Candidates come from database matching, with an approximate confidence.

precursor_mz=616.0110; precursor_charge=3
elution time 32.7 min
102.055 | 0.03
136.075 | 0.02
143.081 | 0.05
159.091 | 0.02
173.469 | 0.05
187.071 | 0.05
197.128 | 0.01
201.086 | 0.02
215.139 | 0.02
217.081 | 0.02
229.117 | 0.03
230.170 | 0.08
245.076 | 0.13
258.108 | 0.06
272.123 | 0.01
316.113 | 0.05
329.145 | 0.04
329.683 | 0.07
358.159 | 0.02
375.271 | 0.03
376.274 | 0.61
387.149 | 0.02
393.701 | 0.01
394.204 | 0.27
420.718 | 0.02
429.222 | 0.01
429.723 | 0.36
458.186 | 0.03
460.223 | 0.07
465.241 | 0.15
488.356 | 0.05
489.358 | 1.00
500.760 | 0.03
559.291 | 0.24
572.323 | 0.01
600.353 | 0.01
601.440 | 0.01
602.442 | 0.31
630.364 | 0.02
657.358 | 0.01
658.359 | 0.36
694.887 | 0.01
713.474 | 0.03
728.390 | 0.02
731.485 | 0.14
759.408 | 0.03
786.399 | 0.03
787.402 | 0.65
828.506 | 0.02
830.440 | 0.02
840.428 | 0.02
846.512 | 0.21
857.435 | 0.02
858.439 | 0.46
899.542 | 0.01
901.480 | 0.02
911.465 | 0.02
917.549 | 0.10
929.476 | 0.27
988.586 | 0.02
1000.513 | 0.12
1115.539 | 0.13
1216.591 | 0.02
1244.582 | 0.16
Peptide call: [+229.1629]-DDVVEAAADEILK[+229.1629]
Assignment confidence: 0.99
PTMs: a TMT 6/10/11-plex tag on the N-terminus and a TMT 6/10/11-plex tag on K13
Matched intensity: 81%
Bonds covered: 11 of 12
Peak labels: immonium E 102.06 | internal AA 143.08 | internal AD 187.07 | internal EA 201.09 | internal DE-CO 217.08 | internal VE 229.12 | intact tag 230.17 | internal DE 245.08 | internal AAD 258.11 | internal EAA 272.12 | internal ADE 316.11 | internal AAAD 329.15 | internal DEI 358.16 | y1 376.27 | internal AADE 387.15 | b2 460.22 | y2 489.36 | b3 559.29 | y3 602.44 | a4 630.36 | b4 658.36 | y4-H2O 713.47 | y4 731.49 | a5 759.41 | b5 787.40 | y5-H2O 828.51 | a6 830.44 | b6-H2O 840.43 | y5 846.51 | b6 858.44 | y6-H2O 899.54 | a7 901.48 | b7-H2O 911.47 | y6 917.55 | b7 929.48 | y7 988.59 | b8 1000.51 | b9 1115.54 | a10 1216.59 | b10 1244.58

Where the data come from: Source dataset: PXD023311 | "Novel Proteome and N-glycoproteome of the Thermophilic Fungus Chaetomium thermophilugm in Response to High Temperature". The sample comes from Thermochaetoides thermophila. Protease for the digest: trypsin. The fragmentation method was HCD, and the measurements were made on Q Exactive Plus.